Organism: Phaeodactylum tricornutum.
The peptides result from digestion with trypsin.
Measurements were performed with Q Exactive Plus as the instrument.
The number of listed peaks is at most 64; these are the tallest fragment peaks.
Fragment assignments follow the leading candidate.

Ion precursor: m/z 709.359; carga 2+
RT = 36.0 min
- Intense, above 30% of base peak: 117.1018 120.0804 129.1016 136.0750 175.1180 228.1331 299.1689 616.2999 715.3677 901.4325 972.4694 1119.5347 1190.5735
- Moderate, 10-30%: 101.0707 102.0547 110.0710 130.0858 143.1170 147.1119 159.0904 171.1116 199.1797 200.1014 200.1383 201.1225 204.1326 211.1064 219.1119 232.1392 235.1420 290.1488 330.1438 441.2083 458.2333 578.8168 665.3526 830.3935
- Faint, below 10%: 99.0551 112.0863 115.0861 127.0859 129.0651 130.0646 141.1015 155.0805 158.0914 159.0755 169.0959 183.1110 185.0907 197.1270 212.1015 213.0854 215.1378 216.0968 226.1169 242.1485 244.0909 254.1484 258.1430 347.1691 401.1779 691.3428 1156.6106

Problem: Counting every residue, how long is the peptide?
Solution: Its length is 14 residues.

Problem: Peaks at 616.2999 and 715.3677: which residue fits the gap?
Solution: For a gap of 99.0678, the match is valine (V), with residue mass 99.0684.

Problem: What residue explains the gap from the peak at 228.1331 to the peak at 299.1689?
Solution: The distance between the peaks is 71.0358, which fits the residue mass of alanine (A), 71.0371.

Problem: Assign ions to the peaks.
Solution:
175.1180 y1 +R
232.1392 y2 +G
458.2333 y4 +PE
616.2999 y6 +GT
715.3677 y7 +V
830.3935 y8 +D
901.4325 y9 +A
972.4694 y10 +A
1119.5347 y11 +F
1190.5735 y12 +A
228.1331 b2 +VQ
299.1689 b3 +A
158.0914 y1-17
441.2083 y4-17
211.1064 b2-17
200.1383 a2
159.0755 GT internal
200.1014 QA internal
219.1119 AF internal
258.1430 VGT internal
290.1488 AFA internal
347.1691 QAF internal
101.0707 immonium Q
102.0547 immonium E
112.0863 immonium R-17
120.0804 immonium F

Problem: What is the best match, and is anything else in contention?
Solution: VQAFAADVGTPEGR
ID confidence: 99%
Next best: n/a

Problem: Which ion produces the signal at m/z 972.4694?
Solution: The peak at m/z 972.4694 comes from y10, that is, the last 10 residues (AADVGTPEGR), charge 1+.